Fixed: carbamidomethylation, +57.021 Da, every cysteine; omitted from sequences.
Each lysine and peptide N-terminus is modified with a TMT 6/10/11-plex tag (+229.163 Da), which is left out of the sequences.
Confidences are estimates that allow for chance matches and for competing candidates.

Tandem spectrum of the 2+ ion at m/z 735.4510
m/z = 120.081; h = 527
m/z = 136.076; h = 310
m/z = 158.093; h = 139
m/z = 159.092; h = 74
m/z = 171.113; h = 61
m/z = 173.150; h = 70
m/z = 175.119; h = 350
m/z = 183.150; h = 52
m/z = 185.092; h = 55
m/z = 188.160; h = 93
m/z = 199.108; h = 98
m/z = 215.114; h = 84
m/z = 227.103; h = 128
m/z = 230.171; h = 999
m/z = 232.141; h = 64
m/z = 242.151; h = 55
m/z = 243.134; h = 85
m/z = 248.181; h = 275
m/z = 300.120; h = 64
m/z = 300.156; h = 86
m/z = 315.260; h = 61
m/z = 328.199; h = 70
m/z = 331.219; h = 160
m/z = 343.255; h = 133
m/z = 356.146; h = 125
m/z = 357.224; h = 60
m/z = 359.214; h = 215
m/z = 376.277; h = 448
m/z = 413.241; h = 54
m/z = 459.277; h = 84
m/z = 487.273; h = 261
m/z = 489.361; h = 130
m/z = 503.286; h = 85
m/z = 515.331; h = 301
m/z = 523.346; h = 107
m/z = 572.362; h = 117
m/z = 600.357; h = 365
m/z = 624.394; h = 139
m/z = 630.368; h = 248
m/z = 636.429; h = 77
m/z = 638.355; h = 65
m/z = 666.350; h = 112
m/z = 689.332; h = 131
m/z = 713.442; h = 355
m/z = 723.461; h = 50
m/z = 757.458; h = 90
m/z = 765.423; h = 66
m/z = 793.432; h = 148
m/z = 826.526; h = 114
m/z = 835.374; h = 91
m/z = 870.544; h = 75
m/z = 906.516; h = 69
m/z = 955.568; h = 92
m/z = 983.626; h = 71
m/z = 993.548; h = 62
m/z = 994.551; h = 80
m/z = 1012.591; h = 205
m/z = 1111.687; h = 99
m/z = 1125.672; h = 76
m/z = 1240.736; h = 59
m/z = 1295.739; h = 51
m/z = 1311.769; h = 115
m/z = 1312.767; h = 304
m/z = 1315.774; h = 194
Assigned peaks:
y1+ 175.12
y2+ 232.14
y5+ 515.33
y7+ 757.46
y8+ 870.54
y9+ 983.63
y10+ 1111.69
b1+ 359.21
b2+ 487.27
b3+ 600.36
b4+ 713.44
b5+ 826.53
b6+ 955.57
b7+ 1012.59
b8+ 1125.67
y1-NH3+ 158.09
y2-NH3+ 215.11
y3-NH3+ 328.20
a1+ 331.22
a2+ 459.28
a3+ 572.36
LEG internal 300.16
ILEG internal 413.24
cleaved tag 230.17
Peptide call: EQLILEGLLGR
ID confidence: confident
Alternative assignments: nothing close
Modified residues: only the fixed ones | Chemical formula: C63[13C]4H117N16[15N]O19 | Monoisotopic mass: 1468.8816 Da | Intensity explained: 47% | Backbone bonds with an ion: 10 of 10 | From protein: Protein deacetylase HDAC6 (Hdac6, Q9Z2V5) | Neutral mass: 1468.887 Da

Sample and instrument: The sample was taken from Mus musculus. The proteins underwent trypsin digestion. MS/MS acquired on Orbitrap Fusion Lumos.